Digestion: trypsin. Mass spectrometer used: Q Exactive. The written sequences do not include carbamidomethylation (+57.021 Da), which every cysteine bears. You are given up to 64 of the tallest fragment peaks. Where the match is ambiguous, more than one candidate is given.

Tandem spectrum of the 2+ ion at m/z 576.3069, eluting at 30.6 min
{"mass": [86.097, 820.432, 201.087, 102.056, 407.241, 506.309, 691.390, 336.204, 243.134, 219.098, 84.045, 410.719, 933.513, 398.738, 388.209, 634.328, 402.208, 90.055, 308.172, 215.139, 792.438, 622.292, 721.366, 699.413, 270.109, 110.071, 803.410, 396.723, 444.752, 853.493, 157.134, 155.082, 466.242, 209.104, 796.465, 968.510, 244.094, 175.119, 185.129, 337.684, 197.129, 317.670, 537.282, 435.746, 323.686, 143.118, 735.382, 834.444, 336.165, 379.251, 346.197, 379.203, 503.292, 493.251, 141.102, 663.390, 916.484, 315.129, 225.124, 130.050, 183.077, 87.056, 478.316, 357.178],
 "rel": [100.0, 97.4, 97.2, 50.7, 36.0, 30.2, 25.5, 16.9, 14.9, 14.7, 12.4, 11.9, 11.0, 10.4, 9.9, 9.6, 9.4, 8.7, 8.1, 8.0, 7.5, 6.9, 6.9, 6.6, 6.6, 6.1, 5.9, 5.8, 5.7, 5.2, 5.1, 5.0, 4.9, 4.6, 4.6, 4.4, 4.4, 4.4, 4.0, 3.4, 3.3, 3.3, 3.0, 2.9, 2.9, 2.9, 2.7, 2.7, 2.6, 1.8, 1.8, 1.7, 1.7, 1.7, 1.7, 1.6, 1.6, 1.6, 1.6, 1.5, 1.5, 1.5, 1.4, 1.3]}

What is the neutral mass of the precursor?
By the relation M = (m/z − 1.00728) × 2, M is 1150.599 Da.

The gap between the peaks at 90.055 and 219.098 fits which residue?
The difference is 129.043, which corresponds to glutamate (E), residue mass 129.043.

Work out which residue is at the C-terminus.
Alanine, symbol A.

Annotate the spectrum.
84.05 -> immonium E-H2O | 86.10 -> immonium L/I | 87.06 -> immonium N | 90.06 -> y1 | 102.06 -> immonium E | 110.07 -> immonium H | 201.09 -> y2-H2O | 209.10 -> HA internal | 215.14 -> EL-CO internal | 219.10 -> y2 | 225.12 -> EL-H2O internal | 243.13 -> EL internal | 244.09 -> NE internal | 308.17 -> VHA internal | 315.13 -> ANE internal | 336.20 -> b3 | 337.68 -> b7-NH3²⁺ | 346.20 -> b7²⁺ | 357.18 -> NEL internal | 402.21 -> b8-NH3²⁺ | 407.24 -> b4 | 410.72 -> b8²⁺ | 478.32 -> a5 | 506.31 -> b5 | 663.39 -> a7 | 691.39 -> b7 | 792.44 -> a8 | 803.41 -> b8-NH3 | 820.43 -> b8 | 916.48 -> b9-NH3 | 933.51 -> b9

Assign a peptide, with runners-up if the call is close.
VVHAVANELEA
Confidence in the match: 99%

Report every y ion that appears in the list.
y1 and y2.

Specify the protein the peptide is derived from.
CspB (csp, Q0RB22), residues 121 to 131.